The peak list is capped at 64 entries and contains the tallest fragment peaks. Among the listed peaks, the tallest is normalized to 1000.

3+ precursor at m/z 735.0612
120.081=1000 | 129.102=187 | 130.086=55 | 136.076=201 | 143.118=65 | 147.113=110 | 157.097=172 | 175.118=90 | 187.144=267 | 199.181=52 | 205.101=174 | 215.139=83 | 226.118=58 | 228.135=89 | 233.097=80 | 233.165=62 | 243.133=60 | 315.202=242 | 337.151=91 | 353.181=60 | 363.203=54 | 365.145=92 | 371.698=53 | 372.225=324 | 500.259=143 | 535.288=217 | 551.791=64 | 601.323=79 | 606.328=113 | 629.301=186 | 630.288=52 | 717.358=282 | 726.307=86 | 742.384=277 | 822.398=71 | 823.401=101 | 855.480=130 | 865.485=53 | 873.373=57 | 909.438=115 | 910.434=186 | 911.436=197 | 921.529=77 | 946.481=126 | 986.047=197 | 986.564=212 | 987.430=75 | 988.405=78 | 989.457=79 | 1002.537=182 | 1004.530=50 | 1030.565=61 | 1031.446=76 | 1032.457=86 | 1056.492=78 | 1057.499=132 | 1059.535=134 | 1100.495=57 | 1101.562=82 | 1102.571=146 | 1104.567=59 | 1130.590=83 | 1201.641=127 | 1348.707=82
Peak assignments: immonium F 120.081 | y6 742.384 | y16²⁺ 986.047 | y5 629.301 | y8 1002.537 | a2 205.101 | b9 1102.571 | y4 500.259 | y7 855.480 | b10 1201.641 | y1 175.118 | b11 1348.707 | b2 233.097 | b10²⁺ 601.323 | y15²⁺ 921.529 | b9²⁺ 551.791 | y3 363.203 | y6²⁺ 371.698
Proposed sequence: TMELNRPFLVFILEHSTR 0.99
PTMs: none
Elemental formula: C100H159N27O27S
Monoisotopic mass: 2202.1619 Da
Error: -0.1 ppm
Explained intensity: 37%
Bonds covered: 10 of 17
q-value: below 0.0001
Protein: Serpin domain-containing protein (LOC127368456, A0A8C4H2Q1)
Species: Dicentrarchus labrax
Precursor neutral mass: 2202.162 Da

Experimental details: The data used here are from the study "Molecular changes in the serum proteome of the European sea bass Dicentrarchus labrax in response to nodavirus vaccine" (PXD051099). organism=Dicentrarchus labrax. The study characterises the serum proteome of European sea bass by shotgun proteomics and compares serum from fish vaccinated against red-spotted grouper nervous necrosis nodavirus (RGNNV) with serum from unvaccinated fish. Sample conditions: material: blood serum. Protease for the digest: trypsin. What were the spectra measured on? Orbitrap Exploris 480.